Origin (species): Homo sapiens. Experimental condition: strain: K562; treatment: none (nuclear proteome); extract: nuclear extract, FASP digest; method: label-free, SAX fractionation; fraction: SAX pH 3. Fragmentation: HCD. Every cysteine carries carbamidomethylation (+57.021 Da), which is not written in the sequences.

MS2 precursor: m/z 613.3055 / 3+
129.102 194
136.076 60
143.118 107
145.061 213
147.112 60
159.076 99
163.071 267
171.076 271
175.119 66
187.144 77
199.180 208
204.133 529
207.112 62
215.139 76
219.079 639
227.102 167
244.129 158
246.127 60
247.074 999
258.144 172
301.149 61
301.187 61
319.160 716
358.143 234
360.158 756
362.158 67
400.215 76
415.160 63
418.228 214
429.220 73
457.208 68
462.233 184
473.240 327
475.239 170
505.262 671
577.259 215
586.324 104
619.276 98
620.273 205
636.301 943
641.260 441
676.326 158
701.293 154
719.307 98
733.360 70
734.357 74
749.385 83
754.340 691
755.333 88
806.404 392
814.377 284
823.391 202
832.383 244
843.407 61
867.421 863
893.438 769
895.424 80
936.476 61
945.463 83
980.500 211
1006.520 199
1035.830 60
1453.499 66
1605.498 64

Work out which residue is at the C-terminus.
The residue is lysine (K).

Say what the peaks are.
y1+ +K: 147.11
y2+ +G: 204.13
y3+ +N(deam): 319.16
y4+ +V: 418.23
y5+ +S: 505.26
y6+ +M: 636.30
y7+ +I: 749.39
y8+ +G: 806.40
y9+ +S: 893.44
y10+ +L: 1006.52
b2+ +GT: 159.08
b7+: 719.31
b8+ +I: 832.38
b9+ +L: 945.46
y1-H2O+: 129.10
y3-H2O+: 301.15
y4-H2O+: 400.22
y5-H2O++: 244.13
y6-NH3+: 619.28
b7-H2O+: 701.29
b8-H2O+: 814.38
int(LSG): 258.14

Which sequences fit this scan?
GTGLTECILSGIMSVN(deam)GK (confidence 0.99)

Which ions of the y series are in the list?
y1, y2, y3, y4, y5, y6, y7, y8, y9 and y10.

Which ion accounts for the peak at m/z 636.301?
mz=636.301; ion=y6+; description=the last 6 residues (MSVNGK), charge 1+

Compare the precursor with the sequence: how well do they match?
m/z (calc) = 613.3060; error = -0.8 ppm.